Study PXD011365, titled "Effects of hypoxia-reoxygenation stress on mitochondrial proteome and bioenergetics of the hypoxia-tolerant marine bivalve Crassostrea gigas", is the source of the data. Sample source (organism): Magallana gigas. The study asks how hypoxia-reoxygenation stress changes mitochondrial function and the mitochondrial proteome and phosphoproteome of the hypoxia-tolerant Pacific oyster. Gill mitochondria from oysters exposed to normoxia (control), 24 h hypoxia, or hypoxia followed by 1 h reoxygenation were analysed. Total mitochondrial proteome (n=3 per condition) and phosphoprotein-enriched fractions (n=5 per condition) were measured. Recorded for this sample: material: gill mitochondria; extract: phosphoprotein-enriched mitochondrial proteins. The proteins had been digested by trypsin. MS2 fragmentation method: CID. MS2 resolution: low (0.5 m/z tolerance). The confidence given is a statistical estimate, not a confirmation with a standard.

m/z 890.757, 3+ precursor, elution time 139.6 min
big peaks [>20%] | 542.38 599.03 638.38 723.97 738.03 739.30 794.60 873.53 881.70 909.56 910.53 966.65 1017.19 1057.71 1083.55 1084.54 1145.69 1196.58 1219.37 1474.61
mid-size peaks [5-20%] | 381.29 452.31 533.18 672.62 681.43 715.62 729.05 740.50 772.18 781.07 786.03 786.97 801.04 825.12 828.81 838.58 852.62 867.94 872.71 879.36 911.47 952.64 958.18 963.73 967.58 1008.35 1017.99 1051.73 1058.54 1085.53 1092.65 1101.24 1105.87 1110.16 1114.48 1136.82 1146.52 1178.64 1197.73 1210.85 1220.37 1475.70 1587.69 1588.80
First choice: ADQEIGMYSHDNIIC(pam)GITSVAFSK 75% or another sequence or form 25%
Precursor neutral mass: 2669.249 Da
Annotated peaks: 381.29 -> y3, 452.31 -> y4, 638.38 -> y6, 739.30 -> y7, 852.62 -> y8, 909.56 -> y9, 1083.55 -> y10, 542.38 -> y10^2, 1196.58 -> y11, 599.03 -> y11^2, 838.58 -> y15^2, 963.73 -> y17^2, 1057.71 -> y19^2, 828.81 -> y22^3, 681.43 -> b12^2, 1474.61 -> b13, 738.03 -> b13^2, 1587.69 -> b14, 794.60 -> b14^2, 966.65 -> b17^2, 1017.19 -> b18^2, 1110.16 -> b20^2, 1145.69 -> b21^2, 1105.87 -> y20-NH3^2, 729.05 -> b13-H2O^2, 1101.24 -> b20-H2O^2, 881.70 -> b15^2 or y16^2, 1114.48 -> b10-H2O or y20^2, 740.50 -> y7 iso1, 910.53 -> y9 iso1, 1084.54 -> y10 iso1, 1197.73 -> y11 iso1, 1475.70 -> b13 iso1, 1588.80 -> b14 iso1